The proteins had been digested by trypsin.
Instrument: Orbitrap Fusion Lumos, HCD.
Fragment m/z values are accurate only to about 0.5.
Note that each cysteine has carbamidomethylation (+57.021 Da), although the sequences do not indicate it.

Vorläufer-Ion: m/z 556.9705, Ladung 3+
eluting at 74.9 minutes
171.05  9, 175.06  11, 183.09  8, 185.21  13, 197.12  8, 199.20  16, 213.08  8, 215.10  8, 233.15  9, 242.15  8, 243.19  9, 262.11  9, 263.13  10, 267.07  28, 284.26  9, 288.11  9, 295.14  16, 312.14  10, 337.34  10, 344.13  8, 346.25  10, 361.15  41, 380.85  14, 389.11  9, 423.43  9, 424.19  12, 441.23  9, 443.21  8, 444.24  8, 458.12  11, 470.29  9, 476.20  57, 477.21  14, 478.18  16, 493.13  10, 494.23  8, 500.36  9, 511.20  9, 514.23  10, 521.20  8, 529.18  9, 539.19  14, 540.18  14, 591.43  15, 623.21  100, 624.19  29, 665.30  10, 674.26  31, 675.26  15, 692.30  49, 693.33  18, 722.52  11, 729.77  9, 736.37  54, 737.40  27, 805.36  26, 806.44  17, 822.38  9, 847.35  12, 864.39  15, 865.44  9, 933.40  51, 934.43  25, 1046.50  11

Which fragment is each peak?
175.06 = y1 | 183.09 = a2 | 262.11 = y2 | 312.14 = y5^2+ | 344.13 = y3-NH3 | 361.15 = y3 | 444.24 = b5-H2O | 476.20 = y4 | 477.21 = y4 13C | 623.21 = y5 | 624.19 = y5 13C | 674.26 = b7-H2O | 675.26 = b7-H2O 13C | 692.30 = b7 | 693.33 = b7 13C | 729.77 = y13^2+ | 736.37 = y6 | 737.40 = y6 13C | 805.36 = b8 | 806.44 = b8 13C | 847.35 = y7-NH3 | 864.39 = y7 | 865.44 = y7 13C | 933.40 = b9 | 934.43 = b9 13C | 1046.50 = b10

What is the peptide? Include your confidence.
* IPGPPETLQIFDVSR 0.99